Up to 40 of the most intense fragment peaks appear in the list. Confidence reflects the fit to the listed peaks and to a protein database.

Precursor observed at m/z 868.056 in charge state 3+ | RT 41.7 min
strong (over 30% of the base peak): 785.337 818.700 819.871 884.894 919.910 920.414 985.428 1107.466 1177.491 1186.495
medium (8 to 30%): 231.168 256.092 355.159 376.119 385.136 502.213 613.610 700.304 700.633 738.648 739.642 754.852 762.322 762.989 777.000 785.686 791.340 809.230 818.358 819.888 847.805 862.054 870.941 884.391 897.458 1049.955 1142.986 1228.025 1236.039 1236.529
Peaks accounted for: 231.168 y2 | 819.871 b14++ | 884.391 b15++ | 919.910 b16++ | 985.428 b17++ | 1049.955 b18++ | 1107.466 b19++ | 1142.986 b20++ | 1186.495 b21++ | 1236.039 b22++ | 1177.491 b21-H2O++ | 862.054 p-H2O+++ | 376.119 internal-MED | 884.894 b15++ iso1 | 920.414 b16++ iso1
ID: SFKAEDSNSAQRWMEAMEDASVL - 0.90
Mods: none
Molecular formula: C109H168N30O40S2
Theoretical neutral mass: 2601.1476 Da
Matched intensity: 54%
Source protein: FYVE, RhoGEF and PH domain-containing protein 5 (Fgd5, Q80UZ0)
Residues: 1197-1219

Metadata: This one is from Mus musculus. Sample details: material: kidney; extract: endogenous peptide extract. Enzyme field: none; sample not digested. Spectra were acquired on timsTOF HT.